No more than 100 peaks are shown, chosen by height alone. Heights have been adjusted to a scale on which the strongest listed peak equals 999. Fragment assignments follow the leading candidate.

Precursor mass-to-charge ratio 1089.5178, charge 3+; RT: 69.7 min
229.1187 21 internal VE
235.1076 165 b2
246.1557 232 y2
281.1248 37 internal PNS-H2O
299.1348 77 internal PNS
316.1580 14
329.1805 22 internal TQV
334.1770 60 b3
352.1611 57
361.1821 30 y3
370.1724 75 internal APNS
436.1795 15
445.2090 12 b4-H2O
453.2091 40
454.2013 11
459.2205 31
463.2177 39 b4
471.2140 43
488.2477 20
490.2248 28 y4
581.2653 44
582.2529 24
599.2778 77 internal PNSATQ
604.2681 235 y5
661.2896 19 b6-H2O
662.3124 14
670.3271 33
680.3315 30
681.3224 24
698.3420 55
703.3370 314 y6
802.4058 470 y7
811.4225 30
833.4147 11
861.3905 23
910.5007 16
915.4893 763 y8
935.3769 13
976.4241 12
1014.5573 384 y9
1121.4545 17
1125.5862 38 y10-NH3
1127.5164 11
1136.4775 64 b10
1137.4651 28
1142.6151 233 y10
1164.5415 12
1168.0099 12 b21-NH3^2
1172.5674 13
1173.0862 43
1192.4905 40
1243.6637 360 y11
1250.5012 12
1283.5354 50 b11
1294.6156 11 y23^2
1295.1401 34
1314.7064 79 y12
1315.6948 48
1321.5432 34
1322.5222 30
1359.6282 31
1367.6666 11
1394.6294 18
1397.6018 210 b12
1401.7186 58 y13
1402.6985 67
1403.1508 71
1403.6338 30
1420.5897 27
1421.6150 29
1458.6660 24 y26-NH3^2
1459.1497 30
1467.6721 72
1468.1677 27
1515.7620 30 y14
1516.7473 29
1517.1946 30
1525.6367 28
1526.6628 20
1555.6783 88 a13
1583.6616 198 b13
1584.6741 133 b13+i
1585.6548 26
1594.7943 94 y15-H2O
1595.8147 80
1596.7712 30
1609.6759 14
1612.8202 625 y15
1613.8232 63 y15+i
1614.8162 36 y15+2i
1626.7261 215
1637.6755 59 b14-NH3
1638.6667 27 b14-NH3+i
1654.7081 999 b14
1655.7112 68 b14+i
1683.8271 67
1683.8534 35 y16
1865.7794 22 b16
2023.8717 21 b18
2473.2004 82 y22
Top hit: SFVESEDEGRFNWAPNSATQVIVVNEDAR, very high
Formula: C141H212N40O50
Observed mass: 3265.532 Da

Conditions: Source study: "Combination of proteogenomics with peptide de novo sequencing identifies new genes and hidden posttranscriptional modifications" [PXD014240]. This one is from Sordaria macrospora. Sample details: strain: R19027 (wild type); genotype: wild type; genome: PRJNA391581; material: mycelium; time: 7 days; medium: BMM liquid medium; method: trypsin digestion, pH 8. The proteins underwent trypsin digestion.